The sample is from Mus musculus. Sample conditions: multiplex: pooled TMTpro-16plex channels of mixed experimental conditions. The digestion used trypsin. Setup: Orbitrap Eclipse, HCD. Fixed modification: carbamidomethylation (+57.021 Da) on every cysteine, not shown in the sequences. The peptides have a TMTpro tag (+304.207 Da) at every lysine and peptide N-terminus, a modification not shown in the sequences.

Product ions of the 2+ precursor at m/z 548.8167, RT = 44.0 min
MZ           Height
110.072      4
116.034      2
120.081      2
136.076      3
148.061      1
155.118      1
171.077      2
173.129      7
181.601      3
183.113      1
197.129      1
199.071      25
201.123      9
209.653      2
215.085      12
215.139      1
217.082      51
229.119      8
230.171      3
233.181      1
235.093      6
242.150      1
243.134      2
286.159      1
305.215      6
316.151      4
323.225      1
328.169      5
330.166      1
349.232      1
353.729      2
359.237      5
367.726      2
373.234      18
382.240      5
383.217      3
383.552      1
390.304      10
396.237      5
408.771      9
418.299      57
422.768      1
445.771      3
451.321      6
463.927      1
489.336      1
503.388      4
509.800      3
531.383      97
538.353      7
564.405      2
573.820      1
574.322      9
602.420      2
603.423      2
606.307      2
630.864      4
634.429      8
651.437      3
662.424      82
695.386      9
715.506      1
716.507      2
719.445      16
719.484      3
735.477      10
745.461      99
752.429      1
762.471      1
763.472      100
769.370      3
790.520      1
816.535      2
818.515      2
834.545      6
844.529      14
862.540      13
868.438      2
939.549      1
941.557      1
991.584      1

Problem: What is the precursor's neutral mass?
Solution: 1095.619 Da; that is (m/z − 1.00728) times 2.

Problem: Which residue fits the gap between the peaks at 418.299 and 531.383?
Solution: Peak-to-peak difference 113.084; matches leucine or isoleucine (L/I), residue mass 113.084.

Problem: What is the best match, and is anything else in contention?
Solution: LLMTVES (near certain, 98%)

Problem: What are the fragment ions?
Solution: 173.129: internal TV-CO, 183.113: internal TV-H2O, 201.123: internal TV, 217.082: y2-H2O, 229.119: internal VE, 235.093: y2, 305.215: whole tag, 316.151: y3-H2O, 330.166: internal TVE, 390.304: a1, 418.299: b1, 503.388: a2, 531.383: b2, 634.429: a3, 662.424: b3, 735.477: a4, 745.461: b4-H2O, 763.472: b4, 834.545: a5, 844.529: b5-H2O, 862.540: b5, 991.584: b6